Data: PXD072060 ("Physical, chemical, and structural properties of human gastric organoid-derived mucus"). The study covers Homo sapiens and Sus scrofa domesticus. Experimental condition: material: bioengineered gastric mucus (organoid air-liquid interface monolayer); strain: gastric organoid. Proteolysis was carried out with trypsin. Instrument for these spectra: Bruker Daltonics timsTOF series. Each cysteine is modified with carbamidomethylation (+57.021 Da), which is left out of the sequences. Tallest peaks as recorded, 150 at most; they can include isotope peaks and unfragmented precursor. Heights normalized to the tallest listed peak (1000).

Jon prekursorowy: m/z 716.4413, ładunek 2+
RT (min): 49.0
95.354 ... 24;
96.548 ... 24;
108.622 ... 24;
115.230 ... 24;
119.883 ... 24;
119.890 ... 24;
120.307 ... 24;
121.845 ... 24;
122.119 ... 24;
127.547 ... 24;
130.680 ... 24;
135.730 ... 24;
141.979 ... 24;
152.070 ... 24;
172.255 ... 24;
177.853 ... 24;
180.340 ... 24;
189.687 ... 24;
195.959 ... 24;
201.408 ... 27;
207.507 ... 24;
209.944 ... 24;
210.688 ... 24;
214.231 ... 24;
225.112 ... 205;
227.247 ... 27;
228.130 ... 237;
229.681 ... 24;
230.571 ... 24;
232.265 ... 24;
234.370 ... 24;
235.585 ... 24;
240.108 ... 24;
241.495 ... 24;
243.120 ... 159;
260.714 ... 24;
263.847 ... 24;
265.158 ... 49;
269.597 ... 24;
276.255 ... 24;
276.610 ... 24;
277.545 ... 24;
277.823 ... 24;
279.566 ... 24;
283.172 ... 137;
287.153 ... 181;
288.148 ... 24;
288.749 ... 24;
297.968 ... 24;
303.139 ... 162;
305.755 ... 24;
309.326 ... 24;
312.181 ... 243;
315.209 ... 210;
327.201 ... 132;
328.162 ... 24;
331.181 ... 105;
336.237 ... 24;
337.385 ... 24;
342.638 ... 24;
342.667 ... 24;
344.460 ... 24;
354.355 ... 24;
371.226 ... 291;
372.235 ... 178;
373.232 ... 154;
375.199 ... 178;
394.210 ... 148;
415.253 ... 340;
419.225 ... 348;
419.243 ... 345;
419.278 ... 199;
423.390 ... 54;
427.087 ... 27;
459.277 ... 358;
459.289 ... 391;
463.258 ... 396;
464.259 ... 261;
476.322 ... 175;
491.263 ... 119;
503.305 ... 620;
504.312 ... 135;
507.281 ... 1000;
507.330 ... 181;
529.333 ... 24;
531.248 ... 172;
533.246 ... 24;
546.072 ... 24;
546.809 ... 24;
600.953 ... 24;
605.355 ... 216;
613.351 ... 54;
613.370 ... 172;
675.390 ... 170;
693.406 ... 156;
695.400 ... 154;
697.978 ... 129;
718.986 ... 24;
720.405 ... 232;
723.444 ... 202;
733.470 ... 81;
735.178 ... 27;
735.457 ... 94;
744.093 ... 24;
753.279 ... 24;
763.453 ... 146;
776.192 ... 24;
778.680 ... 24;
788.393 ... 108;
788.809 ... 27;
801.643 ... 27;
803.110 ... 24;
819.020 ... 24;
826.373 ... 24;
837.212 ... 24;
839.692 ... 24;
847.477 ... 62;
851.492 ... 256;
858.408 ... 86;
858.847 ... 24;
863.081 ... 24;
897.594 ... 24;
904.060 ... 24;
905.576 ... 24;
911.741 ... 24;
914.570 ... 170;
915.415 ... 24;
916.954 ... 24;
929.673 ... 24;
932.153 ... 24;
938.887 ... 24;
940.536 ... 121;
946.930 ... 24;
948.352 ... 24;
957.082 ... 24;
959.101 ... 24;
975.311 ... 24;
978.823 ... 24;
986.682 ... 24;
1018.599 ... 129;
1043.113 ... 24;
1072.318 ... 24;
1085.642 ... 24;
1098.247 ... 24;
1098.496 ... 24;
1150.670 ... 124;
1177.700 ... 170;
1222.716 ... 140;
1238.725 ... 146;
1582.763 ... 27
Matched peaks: no ion series assigned
Interpretation: unknown